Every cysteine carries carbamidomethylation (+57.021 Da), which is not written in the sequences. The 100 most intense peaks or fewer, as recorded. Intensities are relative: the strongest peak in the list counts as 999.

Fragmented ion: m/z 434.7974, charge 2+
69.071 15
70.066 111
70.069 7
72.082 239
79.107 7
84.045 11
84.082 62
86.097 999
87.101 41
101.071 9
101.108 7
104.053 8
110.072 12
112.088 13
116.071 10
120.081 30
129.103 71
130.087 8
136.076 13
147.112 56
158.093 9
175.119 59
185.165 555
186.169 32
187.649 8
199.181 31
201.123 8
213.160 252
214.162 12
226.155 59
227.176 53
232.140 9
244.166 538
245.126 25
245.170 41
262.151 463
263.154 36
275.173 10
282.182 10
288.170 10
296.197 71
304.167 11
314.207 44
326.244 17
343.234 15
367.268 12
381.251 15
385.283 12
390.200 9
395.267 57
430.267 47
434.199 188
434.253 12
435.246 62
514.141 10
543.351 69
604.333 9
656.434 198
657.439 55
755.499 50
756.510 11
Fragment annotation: y1 147.112, y2 244.166, y3 343.234, y4 430.267, y5 543.351, y6 656.434, y7 755.499, b2 213.160, b3 326.244, y1-H2O 129.103, y1-NH3 130.087, y2-H2O 226.155, a2 185.165, internal-LL-CO 199.181, internal-LS 201.123, internal-LL 227.176, internal-LLS-H2O 296.197, internal-LLS 314.207, P immonium 70.066, V immonium 72.082, K-NH3 immonium 84.082, L/I immonium 86.097, K immonium 101.108, L/I immonium 13C 87.101, a2 13C 186.169, b2 13C 214.162, y2 13C 245.170, y6 13C 657.439, y7 13C 756.510
Putative peptide: IVLLSVPK, probability 99%
Formula: C42H77N9O10; Explained intensity: 76%; Protein match: Gamma-glutamyl kinase (Pden_3871, A1B8U3); Protein positions: 9-16; Organism: Paracoccus denitrificans; Order not fixed by the main ion series: none

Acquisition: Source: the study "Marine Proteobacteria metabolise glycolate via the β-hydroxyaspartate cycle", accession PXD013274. The sample under study is from Paracoccus denitrificans PD1222. Digest: trypsin. The mass spectrometer was Q Exactive.